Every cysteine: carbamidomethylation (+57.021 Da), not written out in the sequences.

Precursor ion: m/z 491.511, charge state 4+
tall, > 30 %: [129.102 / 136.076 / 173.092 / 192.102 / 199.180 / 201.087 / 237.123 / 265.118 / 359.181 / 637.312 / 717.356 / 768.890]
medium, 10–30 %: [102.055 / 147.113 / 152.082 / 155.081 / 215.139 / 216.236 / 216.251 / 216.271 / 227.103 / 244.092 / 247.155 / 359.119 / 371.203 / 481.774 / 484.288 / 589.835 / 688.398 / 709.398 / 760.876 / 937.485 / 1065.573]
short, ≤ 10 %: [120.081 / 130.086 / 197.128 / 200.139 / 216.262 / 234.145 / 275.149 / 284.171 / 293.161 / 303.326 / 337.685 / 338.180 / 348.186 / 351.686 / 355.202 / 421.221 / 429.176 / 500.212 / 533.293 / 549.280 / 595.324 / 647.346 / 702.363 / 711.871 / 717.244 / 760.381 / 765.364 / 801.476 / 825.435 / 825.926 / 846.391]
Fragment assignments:
  147.113 y1
  284.171 y2
  371.203 y3
  484.288 y4
  709.398 y6
  355.202 y6²⁺
  275.149 y7³⁺
  937.485 y8
  1065.573 y9
  533.293 y9²⁺
  589.835 y10²⁺
  647.346 y11²⁺
  711.871 y12²⁺
  768.890 y13²⁺
  825.435 y14²⁺
  201.087 b2
  129.102 y1-H2O
  130.086 y1-NH3
  595.324 y5-NH3
  760.381 y13-NH3²⁺
  173.092 a2
  338.180 internal LSH
  359.119 internal NED
  102.055 immonium E
Possible identities:
- AEIINEDIKNNPQLSHK: confident, 99%
Modifications: none
Elemental formula: C84H139N25O29
Theoretical neutral mass: 1962.0171 Da
Explained intensity: 37%
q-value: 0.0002
Source protein: Hydrogenase accessory protein HypB (hypB, B9L932)
Precursor neutral mass: 1962.015 Da
Stretches of unproven order: A1-E2, P12-Q13

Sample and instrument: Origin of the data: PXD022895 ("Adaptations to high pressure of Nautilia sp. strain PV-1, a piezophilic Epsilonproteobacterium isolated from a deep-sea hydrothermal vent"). Sample origin: Nautilia sp. PV-1. Experimental condition: strain: PV-1; material: cells; genome: NZ_CP026530. Protein digestion was performed with trypsin. Note that the instrument was Q Exactive HF.